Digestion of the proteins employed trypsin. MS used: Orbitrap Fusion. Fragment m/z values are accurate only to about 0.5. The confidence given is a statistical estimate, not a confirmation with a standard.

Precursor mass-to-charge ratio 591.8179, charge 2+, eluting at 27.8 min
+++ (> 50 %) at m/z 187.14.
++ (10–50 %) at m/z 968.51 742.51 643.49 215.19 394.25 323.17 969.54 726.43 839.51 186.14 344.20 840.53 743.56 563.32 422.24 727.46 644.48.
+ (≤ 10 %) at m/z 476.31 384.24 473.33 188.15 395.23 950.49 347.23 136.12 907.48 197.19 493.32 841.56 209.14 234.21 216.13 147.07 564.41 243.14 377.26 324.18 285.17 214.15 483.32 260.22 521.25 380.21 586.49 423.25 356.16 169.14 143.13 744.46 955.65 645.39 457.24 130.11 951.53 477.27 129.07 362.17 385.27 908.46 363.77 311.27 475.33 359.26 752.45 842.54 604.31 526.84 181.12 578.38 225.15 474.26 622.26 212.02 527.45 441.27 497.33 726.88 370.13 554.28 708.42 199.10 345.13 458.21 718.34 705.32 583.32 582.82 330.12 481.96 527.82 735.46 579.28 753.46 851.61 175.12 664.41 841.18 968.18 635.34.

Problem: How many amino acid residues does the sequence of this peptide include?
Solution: 10 residues in total.

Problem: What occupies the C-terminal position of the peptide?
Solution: Residue: lysine (K).

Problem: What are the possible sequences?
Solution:
1) TLEIYSELSK [99%]

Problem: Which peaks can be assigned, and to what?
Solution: 147.07 is y1+ +K, 234.21 is y2+ +S, 347.23 is y3+ +L, 476.31 is y4+ +E, 563.32 is y5+ +S, 726.43 is y6+ +Y, 839.51 is y7+ +I, 968.51 is y8+ +E, 215.19 is b2+ +TL, 344.20 is b3+ +E, 457.24 is b4+ +I, 130.11 is y1-NH3+, 708.42 is y6-H2O+, 950.49 is y8-H2O+, 197.19 is b2-H2O+, 187.14 is a2+, 136.12 is Y immonium, 477.27 is y4+ 13C, 564.41 is y5+ 13C, 840.53 is y7+ 13C, 969.54 is y8+ 13C

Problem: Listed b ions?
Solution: b2, b3 and b4.

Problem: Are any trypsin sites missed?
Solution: None present.

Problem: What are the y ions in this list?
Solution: y1, y2, y3, y4, y5, y6, y7 and y8.

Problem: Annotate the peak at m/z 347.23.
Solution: The peak at m/z 347.23 belongs to y3+, i.e. the last 3 residues (LSK), charge 1+.